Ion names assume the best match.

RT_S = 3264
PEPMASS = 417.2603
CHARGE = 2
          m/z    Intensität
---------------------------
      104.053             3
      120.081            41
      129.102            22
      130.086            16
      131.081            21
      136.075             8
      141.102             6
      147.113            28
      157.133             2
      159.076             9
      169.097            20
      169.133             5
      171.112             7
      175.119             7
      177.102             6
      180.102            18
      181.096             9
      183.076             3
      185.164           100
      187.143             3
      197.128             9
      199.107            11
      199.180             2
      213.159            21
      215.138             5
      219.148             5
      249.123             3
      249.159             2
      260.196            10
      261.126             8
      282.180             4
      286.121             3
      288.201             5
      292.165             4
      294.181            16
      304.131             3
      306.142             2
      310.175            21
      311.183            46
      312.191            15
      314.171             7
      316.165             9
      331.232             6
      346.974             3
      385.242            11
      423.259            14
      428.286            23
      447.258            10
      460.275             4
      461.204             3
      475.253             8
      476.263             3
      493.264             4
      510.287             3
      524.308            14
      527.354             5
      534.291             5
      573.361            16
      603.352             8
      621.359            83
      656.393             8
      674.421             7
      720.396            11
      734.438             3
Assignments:
147.11	y1
310.18	y2
423.26	y3
524.31	y4
621.36	y5
311.18	y5^2+
734.44	y6
213.16	b2
129.10	y1-H2O
130.09	y1-NH3
292.17	y2-H2O
603.35	y5-H2O
185.16	a2
171.11	internal-PT-CO
181.10	internal-PT-H2O
187.14	internal-TL-CO
197.13	internal-TL-H2O
199.11	internal-PT
215.14	internal-TL
294.18	internal-LPT-H2O
312.19	internal-LPT
475.25	internal-PTLY
136.08	imm. Y
What it could be:
1) VLPTLYK, 99%
Formula: C41H68N8O10; Theoretical neutral mass: 832.5058 Da; Explained intensity: 59%; Cleavages seen: 6 of 6; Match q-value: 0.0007; Protein match: Uncharacterized protein (AXG93_163s1270, A0A176VCA7); Observed mass: 832.506 Da; Residues whose order the peaks leave open: none
Probably co-isolated: LM[+15.9949]LEALK, 2+, precursor 417.24. Ions: y2 260.20, b2 261.13, y3 331.23, y4 460.28, y5 573.36, y6 720.40

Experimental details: This one is from Marchantia polymorpha. Sample conditions: run type: fraction series; material: thallus with rhizoids; pooled conditions: Tak-1, Tak-2, Mpfer-1, Mpmri-1; extract: strong cation exchange fractionation; fraction: SCX fraction 5. The enzyme used for digestion was trypsin. Measured on Q Exactive Plus (HCD).